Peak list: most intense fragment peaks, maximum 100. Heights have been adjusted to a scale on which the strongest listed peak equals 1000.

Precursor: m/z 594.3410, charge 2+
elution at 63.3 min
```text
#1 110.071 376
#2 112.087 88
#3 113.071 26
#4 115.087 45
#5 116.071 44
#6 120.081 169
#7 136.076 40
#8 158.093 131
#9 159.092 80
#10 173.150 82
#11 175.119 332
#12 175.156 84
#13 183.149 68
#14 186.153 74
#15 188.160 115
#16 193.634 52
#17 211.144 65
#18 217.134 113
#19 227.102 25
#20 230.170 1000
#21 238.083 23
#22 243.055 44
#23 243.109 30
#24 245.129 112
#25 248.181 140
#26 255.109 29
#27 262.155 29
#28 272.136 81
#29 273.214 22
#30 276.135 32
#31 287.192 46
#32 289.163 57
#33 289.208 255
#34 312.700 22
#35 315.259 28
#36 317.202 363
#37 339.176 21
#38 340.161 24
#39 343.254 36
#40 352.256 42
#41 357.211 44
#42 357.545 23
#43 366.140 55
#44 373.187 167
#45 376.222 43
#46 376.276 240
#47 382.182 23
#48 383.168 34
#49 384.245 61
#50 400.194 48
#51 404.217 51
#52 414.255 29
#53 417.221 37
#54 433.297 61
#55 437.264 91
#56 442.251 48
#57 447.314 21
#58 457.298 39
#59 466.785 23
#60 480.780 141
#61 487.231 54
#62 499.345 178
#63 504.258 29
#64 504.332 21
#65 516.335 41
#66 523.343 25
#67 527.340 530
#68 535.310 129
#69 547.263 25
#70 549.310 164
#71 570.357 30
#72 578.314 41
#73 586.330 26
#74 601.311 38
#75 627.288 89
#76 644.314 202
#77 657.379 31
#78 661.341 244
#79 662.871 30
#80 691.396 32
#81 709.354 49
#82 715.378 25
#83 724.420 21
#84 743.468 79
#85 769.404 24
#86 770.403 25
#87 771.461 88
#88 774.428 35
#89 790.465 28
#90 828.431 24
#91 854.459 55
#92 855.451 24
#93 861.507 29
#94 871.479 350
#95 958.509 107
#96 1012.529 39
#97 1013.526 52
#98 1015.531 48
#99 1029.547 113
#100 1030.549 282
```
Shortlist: {"(tmt)-SPLPFQNR": "very strong"}
Calculated mass: 1186.6661 Da
Share of listed intensity explained: 50%
Cleavages seen: 6 of 7
Protein: A-kinase anchor protein 9 (AKAP9, Q99996)
Residues: 3842-3849
Organism: Homo sapiens
Order not shown by the fragments: P4-F5
Interpreted peaks: 112.087: immonium R-NH3; 120.081: immonium F; 158.093: y1-NH3; 175.119: y1; 230.170: cleaved tag; 272.136: y2-NH3; 289.163: y2; 289.208: a1; 317.202: b1; 373.187: internal-PFQ; 400.194: y3-NH3; 414.255: b2; 417.221: y3; 487.231: internal-PFQN; 499.345: a3; 527.340: b3; 547.263: y4-NH3; 644.314: y5-NH3; 661.341: y5; 743.468: a5; 771.461: b5; 774.428: y6; 854.459: y7-NH3; 871.479: y7

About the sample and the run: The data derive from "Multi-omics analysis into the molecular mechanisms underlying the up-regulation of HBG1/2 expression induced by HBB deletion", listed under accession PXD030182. Sampled organism(s): Homo sapiens. Experimental condition: strain: HUDEP2; material: cells; mixed conditions: wild type and HBB knockout. enzyme=trypsin. Instrument and fragmentation method: LTQ Orbitrap, HCD.